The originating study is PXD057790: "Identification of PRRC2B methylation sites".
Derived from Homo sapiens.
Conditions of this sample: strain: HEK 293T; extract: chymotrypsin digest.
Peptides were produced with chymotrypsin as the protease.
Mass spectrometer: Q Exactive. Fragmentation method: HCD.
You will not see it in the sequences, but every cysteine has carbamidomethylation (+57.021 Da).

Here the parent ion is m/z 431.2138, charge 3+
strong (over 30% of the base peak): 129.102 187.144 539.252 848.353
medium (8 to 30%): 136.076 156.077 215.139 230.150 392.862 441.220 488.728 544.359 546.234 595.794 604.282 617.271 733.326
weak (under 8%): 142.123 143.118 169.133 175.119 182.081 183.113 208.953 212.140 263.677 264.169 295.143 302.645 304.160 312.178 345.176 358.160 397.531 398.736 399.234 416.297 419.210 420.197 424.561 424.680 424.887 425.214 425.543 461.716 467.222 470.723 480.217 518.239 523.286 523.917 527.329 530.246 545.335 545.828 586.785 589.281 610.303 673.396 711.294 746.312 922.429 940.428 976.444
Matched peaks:
y1 156.077
y2 312.178
y3 441.220
y4 604.282
y4++ 302.645
y5 733.326
y6 848.353
y6++ 424.680
y7 976.444
y7++ 488.728
y8++ 539.252
y9++ 595.794
y9+++ 397.531
b2 215.139
y5-H2O++ 358.160
y7-NH3++ 480.217
y8-H2O++ 530.246
y9-H2O++ 586.785
a2 187.144
precursor-H2O+++ 425.214
precursor-NH3+++ 425.543
int. TK-H2O 212.140
int. TK 230.150
int. TKD 345.176
immonium Y 136.076
Best hit: TLTKDEYERH [almost certain]
Modifications: none
Chemical formula: C55H86N16O20
Precursor mass error: -0.7 ppm
Share of listed intensity explained: 62%
Bonds covered: 9 of 9
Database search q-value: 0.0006
Specificity: one end was not made by the enzyme